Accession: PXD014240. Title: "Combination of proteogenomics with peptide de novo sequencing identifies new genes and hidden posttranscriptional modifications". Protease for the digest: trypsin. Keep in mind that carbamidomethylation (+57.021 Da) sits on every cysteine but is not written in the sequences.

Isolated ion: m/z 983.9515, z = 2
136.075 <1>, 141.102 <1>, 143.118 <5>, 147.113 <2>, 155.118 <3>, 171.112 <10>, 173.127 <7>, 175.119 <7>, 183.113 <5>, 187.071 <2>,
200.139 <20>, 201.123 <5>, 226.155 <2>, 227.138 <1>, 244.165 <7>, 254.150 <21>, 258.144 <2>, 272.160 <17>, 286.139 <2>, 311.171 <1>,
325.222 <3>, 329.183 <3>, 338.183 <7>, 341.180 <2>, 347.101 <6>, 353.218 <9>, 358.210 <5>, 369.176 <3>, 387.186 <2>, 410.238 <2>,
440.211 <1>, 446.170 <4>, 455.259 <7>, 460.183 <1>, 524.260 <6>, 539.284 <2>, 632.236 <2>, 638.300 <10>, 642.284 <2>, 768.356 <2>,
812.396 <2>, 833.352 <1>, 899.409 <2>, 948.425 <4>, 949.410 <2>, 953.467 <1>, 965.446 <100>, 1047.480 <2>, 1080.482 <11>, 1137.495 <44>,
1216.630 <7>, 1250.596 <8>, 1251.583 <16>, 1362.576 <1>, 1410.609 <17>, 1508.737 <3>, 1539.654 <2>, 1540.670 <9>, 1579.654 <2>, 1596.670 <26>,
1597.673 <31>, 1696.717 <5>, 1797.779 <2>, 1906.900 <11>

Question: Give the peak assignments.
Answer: 965.446 [y7+] | 1137.495 [y9+] | 1597.673 [y13+ M+1] | 1596.670 [y13+] | 254.150 [b3-H2O+] | 272.160 [b3+] | 1410.609 [y11+] | 1080.482 [y8+] | 171.112 [b2+] | 638.300 [y4+] | 353.218 [b4-H2O+] | 175.119 [y1+] | 244.165 [a3+] | 173.127 [VT-CO internal] | 338.183 [y2+] | 347.101 [GEC internal] | 524.260 [y3+] | 143.118 [a2+] | 183.113 [VT-H2O internal] | 201.123 [VT internal] | 446.170 [VGEC internal] | 948.425 [y16++] | 1539.654 [y12+] | 539.284 [b6-H2O+] | 258.144 [TVG internal] | 1579.654 [y13-NH3+] | 410.238 [b5-H2O+] | 387.186 [TVGE internal] | 187.071 [GE internal] | 286.139 [VGE internal] | 812.396 [b8-H2O+] | 460.183 [GECL internal] | 136.075 [Y immonium]

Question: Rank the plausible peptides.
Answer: AVTVGECLGDPTENWYR
P(correct): 0.99

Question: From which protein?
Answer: Glycoside hydrolase/deacetylase (SMACR_05361, A0A8S8ZJC7), residues 345 to 361.

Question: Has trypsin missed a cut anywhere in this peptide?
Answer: It has none.

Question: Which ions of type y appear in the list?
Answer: y1, y2, y3, y4, y7, y8, y9, y11, y12, y13 and y16.